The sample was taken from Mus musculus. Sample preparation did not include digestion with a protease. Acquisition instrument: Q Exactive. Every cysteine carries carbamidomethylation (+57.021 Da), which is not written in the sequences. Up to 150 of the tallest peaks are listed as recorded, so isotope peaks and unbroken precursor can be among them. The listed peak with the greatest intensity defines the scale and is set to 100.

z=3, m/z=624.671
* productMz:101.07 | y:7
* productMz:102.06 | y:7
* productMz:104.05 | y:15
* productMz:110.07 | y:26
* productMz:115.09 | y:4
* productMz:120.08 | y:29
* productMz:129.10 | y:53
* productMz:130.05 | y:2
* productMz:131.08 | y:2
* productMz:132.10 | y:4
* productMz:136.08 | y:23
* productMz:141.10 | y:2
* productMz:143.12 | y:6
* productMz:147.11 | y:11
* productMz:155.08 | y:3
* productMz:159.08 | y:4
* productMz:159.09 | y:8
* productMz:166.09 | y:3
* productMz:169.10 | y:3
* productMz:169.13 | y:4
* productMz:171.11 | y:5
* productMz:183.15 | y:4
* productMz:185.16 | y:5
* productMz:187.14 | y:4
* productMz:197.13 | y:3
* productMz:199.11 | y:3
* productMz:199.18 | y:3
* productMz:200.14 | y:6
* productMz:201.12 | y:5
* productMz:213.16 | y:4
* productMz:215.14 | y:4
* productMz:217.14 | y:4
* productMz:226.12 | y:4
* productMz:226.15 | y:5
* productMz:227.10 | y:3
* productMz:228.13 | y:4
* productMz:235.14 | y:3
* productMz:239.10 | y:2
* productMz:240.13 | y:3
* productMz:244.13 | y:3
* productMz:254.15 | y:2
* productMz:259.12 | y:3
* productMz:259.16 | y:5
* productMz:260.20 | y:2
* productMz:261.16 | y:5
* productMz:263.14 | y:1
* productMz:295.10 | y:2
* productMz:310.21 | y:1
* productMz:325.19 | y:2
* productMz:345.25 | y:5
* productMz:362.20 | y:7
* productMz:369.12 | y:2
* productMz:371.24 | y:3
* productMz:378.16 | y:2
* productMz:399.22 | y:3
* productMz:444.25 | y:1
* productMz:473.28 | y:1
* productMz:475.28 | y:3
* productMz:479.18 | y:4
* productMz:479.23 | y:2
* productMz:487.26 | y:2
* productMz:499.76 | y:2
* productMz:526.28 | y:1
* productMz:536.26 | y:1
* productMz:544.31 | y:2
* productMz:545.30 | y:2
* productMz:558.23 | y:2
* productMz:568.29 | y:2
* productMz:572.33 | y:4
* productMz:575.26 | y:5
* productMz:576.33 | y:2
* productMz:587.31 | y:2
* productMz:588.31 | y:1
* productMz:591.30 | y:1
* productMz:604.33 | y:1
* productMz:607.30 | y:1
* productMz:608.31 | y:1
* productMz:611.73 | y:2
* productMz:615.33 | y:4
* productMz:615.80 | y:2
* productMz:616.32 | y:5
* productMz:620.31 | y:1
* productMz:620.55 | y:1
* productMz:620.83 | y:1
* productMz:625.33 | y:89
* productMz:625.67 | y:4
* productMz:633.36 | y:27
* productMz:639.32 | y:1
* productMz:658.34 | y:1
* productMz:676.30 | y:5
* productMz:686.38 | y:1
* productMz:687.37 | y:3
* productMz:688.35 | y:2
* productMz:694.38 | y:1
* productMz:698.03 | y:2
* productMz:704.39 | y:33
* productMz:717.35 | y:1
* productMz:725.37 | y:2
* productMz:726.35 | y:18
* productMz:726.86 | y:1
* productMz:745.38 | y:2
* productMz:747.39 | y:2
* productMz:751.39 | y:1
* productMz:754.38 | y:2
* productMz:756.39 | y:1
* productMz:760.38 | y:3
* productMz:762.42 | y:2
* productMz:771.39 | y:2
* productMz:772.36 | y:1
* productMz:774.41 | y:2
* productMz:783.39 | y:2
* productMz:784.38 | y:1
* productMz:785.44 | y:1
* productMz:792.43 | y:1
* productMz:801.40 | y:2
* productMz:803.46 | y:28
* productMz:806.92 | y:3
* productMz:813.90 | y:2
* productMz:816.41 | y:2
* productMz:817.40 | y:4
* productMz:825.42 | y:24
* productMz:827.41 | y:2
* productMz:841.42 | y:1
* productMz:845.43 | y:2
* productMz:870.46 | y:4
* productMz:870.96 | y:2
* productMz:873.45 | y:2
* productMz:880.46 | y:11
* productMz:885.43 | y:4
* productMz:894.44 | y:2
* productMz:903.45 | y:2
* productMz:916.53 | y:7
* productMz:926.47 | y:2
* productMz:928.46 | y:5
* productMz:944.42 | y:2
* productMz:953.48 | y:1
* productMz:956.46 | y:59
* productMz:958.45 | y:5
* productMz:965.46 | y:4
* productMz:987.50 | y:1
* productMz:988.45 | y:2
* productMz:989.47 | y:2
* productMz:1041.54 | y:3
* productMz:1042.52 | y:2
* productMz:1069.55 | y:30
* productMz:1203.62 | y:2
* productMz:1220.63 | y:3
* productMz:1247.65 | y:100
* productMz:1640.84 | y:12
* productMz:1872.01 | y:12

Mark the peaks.
147.11 y1 | 261.16 y2 | 131.08 y2^2 | 362.20 y3 | 475.28 y4 | 576.33 y5 | 633.36 y6 | 704.39 y7 | 803.46 y8 | 159.08 b2 | 726.35 b7 | 825.42 b8 | 956.46 b9 | 1069.55 b10 | 129.10 y1-H2O | 244.13 y2-NH3 | 686.38 y7-H2O | 687.37 y7-NH3 | 526.28 b10-H2O^2 | 747.39 b15-NH3^2 | 228.13 a3 | 1041.54 a10 | 1872.01 precursor | 568.29 internal-PRQAD | 101.07 imm. Q | 104.05 imm. M

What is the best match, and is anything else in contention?
ASPRQADVMIVAGTLTNK - 0.99

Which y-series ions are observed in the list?
y1, y2, y3, y4, y5, y6, y7 and y8.

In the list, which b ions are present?
b2, b7, b8, b9 and b10.

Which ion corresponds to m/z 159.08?
m/z 159.08 = b2; the first 2 residues (AS), charge 1+.